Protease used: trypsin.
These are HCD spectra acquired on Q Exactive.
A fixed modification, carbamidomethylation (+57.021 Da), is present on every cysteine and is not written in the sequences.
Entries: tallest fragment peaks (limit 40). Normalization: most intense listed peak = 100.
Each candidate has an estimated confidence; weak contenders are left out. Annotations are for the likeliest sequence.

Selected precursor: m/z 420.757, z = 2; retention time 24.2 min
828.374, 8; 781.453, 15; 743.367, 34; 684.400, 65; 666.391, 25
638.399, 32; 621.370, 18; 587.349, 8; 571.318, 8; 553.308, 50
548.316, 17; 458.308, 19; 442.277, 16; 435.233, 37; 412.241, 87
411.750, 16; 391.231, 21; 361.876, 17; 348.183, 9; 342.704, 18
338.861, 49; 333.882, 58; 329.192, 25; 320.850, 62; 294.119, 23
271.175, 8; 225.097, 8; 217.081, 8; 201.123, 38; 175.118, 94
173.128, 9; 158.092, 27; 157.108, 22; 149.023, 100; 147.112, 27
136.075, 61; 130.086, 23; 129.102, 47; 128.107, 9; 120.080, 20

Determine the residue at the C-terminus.
Arginine, written R.

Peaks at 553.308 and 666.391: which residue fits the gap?
Peak-to-peak difference 113.083; matches leucine or isoleucine (L/I), residue mass 113.084.

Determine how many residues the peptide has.
Peptide length = 7 residues.

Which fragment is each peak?
175.118 [y1 +R], 458.308 [y4 +LGL], 587.349 [y5 +E], 684.400 [y6 +P], 342.704 [y6(2+)], 553.308 [b5], 666.391 [b6 +L], 157.108 [y1-H2O], 158.092 [y1-NH3], 271.175 [y2-NH3], 638.399 [a6], 411.750 [precursor-H2O(2+)], 412.241 [precursor-NH3(2+)]

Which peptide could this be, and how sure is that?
{"RPELGLR": "99%"}